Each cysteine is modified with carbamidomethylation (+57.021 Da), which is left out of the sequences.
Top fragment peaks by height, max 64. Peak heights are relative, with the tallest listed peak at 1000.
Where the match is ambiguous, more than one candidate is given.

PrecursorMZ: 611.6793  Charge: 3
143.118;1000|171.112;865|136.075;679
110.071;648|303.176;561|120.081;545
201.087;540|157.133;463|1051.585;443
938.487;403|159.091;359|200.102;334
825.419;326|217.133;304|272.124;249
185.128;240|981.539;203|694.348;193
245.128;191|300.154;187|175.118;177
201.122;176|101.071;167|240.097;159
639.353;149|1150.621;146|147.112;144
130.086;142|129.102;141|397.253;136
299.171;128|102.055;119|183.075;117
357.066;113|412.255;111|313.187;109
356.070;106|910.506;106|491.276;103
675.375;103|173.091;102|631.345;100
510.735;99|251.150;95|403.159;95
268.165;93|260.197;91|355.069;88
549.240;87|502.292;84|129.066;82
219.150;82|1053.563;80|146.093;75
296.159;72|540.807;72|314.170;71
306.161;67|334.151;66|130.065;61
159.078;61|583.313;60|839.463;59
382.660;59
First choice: VAEAIAQVLLNQADHLK (confidence 99%)
Modified residues: none
Formula: C81H137N23O25
Calculated monoisotopic mass: 1832.0156 Da
Cleavages seen: 10 of 16
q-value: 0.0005
Observed mass: 1832.016 Da
Assigned peaks: 143.118 a2; 171.112 b2; 110.071 immonium H; 1051.585 y9; 938.487 y8; 825.419 y7; 272.124 int(AEA); 694.348 y6-NH3; 300.154 b3; 101.071 immonium Q; 147.112 y1; 130.086 y1-NH3; 129.102 y1-H2O; 397.253 y3; 299.171 int(AQV); 102.055 immonium E; 412.255 int(IAQV); 313.187 int(IAQ); 675.375 y12++; 631.345 y11-NH3++; 260.197 y2; 296.159 int(EAI-H2O); 314.170 int(EAI); 583.313 y5

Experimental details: Digestion: trypsin. The data come from Q Exactive. These are deconvoluted peaks, so an ion of higher charge, the precursor included, can appear at its 1+ m/z.